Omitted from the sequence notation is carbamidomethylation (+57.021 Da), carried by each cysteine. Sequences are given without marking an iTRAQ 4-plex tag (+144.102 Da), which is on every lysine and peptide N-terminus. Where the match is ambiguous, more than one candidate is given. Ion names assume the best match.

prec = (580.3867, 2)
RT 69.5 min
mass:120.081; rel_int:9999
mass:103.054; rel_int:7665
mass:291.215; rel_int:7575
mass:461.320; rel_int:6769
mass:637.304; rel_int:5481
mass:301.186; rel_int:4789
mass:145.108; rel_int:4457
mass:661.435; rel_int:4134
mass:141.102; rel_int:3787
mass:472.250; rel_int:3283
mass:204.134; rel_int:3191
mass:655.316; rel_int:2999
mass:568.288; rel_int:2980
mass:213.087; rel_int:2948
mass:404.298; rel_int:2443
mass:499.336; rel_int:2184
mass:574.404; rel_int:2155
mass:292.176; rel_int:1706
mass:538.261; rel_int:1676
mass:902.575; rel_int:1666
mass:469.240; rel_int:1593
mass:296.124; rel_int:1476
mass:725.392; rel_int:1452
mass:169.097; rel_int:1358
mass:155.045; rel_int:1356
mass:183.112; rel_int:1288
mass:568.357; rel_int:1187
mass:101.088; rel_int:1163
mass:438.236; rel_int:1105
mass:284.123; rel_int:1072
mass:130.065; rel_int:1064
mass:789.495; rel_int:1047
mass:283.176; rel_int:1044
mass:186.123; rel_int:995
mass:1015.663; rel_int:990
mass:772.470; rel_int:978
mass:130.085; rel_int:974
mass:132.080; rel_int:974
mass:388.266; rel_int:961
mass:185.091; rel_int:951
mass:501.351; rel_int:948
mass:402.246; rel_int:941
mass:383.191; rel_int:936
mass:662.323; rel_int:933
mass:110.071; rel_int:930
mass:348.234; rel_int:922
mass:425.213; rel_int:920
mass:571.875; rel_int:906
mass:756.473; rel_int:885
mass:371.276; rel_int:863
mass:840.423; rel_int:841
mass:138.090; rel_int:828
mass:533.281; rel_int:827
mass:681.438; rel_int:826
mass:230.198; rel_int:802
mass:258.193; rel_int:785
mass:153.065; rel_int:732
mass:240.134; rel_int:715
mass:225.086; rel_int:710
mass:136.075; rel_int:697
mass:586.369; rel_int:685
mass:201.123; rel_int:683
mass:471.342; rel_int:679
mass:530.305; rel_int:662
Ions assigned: 291.215 = y1 +K; 404.298 = y2 +L; 461.320 = y3 +G; 574.404 = y4 +L; 661.435 = y5 +S; 789.495 = y6 +Q; 902.575 = y7 +L; 258.193 = b1 +L; 371.276 = b2 +L; 499.336 = b3 +Q; 586.369 = b4 +S; 756.473 = b6 +LG; 772.470 = y6-NH3; 568.357 = b4-H2O; 681.438 = b5-H2O; 230.198 = a1; 471.342 = a3; 571.875 = prec-NH3++; 145.108 = tag ion
ID: LLQSLGLK - almost certain
Formula: C48[13C]6H98N12[15N]2O13; Monoisotopic mass: 1158.7580 Da; Explained intensity: 33%; Backbone bonds with an ion: 7 of 7; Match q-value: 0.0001; Species: Homo sapiens

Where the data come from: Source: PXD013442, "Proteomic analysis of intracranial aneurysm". Derived from Homo sapiens. Recorded for this sample: material: brain vessel tissue; groups in itraq mix: control and three intracranial aneurysm subgroups (pooled). Proteins were digested with trypsin. Measured on LTQ Orbitrap (HCD).